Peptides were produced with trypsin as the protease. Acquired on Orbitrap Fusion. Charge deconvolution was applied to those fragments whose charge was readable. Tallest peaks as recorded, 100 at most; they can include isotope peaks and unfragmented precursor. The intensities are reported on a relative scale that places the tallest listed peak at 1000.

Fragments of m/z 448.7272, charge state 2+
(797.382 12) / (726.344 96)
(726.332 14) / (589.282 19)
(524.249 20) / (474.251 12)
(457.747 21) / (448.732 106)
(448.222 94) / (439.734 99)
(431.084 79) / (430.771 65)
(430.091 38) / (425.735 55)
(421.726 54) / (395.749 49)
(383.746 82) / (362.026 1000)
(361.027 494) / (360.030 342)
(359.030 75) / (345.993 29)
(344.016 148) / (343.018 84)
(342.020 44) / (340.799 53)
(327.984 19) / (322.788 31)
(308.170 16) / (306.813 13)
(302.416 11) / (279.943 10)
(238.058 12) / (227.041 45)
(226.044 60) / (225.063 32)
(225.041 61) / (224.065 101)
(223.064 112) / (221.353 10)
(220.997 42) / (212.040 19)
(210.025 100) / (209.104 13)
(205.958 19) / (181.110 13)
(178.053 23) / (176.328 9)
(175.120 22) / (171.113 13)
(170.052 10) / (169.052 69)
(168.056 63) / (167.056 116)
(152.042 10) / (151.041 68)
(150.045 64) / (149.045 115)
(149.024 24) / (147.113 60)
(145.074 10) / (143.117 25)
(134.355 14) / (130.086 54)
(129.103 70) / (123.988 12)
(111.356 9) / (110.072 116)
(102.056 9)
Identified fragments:
y1 147.11
y4 474.25
y5 589.28
y6 726.34
y7 797.38
b2 171.11
b3 308.17
b5 524.25
y1-H2O 129.10
y1-NH3 130.09
a2 143.12
immonium E 102.06
immonium H 110.07
Proposed sequence: VAHDTPEK
P(correct): 0.90
Other contenders: nothing close
Explained intensity: 11%
Backbone bonds with an ion: 6 of 7
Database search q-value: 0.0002
Stretches of unproven order: P6-E7